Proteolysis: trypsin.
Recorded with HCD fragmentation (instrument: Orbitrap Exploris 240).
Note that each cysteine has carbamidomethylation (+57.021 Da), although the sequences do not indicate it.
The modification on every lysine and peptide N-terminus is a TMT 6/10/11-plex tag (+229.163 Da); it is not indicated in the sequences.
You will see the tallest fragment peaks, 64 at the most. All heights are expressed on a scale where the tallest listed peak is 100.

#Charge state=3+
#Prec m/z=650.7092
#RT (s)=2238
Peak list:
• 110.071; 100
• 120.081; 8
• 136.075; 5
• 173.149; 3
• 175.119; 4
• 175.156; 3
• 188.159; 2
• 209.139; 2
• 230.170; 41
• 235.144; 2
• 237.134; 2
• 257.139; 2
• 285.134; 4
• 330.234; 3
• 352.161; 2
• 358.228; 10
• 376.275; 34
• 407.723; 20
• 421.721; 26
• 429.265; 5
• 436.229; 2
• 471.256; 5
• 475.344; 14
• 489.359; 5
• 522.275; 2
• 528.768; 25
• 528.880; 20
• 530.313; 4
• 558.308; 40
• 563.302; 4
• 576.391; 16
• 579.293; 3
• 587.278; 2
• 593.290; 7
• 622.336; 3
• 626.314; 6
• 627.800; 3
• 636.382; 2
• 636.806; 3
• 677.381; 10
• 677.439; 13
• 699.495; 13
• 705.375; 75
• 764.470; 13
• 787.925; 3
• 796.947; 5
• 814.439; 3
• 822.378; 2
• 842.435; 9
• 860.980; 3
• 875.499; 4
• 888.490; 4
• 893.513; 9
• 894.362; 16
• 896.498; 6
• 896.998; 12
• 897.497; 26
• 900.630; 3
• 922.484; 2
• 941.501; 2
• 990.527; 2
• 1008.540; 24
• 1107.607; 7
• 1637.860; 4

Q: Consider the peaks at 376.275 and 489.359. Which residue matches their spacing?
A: A difference of 113.084 is observed; it matches leucine or isoleucine (L/I), residue mass 113.084.

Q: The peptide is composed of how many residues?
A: 10 residues long.

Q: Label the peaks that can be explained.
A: y1 +K (376.275); y2 +L (489.359); y4 +PL (699.495); y5²⁺ +K (528.880); y9²⁺ (796.947); b1 +Q (358.228); b5 (894.362); b6²⁺ +K (626.314); b9²⁺ +PLL (787.925); a1 (330.234); tag ion (230.170)

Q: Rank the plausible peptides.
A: QTCCDKPLLK - 98%

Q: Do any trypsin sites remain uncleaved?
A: None.

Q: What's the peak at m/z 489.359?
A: The annotation at m/z 489.359 is y2, which stands for the last 2 residues (LK), charge 1+.

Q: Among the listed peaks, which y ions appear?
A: y1, y2, y4, y5 and y9.